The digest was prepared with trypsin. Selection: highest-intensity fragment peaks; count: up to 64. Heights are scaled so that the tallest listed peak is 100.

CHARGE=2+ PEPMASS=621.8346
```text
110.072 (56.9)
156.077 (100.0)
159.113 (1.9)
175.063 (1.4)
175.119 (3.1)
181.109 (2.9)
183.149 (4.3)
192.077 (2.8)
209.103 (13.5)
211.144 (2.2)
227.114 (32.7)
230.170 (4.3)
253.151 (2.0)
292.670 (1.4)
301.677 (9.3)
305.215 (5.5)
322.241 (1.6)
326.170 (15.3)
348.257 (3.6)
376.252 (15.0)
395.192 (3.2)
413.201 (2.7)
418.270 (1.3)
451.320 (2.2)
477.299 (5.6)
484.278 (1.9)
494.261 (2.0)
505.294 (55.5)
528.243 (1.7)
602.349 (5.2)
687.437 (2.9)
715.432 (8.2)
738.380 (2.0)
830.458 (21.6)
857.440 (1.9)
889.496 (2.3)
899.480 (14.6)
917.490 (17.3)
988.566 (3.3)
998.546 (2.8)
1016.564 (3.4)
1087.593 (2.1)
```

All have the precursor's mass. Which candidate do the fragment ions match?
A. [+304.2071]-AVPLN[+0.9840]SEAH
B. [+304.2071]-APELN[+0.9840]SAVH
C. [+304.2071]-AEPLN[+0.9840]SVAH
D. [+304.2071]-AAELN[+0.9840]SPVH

The peptide is [+304.2071]-AEPLN[+0.9840]SVAH (C). The counts of b and y ions that match are 5 for A, 8 for B, 12 for C and 3 for D.

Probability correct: 99%
Interpreted peaks: 156.08 = y1 | 110.07 = immonium H | 505.29 = b2 | 227.11 = y2 | 830.46 = b5 | 917.49 = b6 | 326.17 = internal-PLN[+0.9840] | 376.25 = b1 | 899.48 = b6-H2O | 209.10 = y2-H2O | 715.43 = b4 | 477.30 = a2 | 305.22 = tag ion | 602.35 = b3 | 183.15 = internal-PL-CO | 348.26 = a1 | 1016.56 = b7 | 988.57 = a7 | 687.44 = a4 | 998.55 = b7-H2O | 413.20 = internal-PLN[+0.9840]S | 889.50 = a6 | 211.14 = internal-PL | 1087.59 = b8 | 738.38 = y7 | 528.24 = y5